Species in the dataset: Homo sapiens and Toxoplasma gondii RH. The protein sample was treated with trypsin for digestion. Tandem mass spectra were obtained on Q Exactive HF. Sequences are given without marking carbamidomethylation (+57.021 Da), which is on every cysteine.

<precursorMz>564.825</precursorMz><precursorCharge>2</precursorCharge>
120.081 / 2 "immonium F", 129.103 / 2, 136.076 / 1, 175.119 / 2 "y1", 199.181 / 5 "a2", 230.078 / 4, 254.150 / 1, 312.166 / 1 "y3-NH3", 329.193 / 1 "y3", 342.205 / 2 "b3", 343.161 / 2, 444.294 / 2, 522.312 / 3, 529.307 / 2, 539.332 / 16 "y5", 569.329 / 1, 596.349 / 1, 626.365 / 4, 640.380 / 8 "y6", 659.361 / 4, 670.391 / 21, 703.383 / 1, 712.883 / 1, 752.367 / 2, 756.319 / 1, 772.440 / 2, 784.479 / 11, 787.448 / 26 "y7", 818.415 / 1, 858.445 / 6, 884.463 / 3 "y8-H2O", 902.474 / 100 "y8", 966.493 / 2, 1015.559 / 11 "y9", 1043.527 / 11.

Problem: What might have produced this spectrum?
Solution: LIDFTPIGPR 99%

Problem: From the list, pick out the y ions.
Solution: y1, y3, y5, y6, y7, y8 and y9.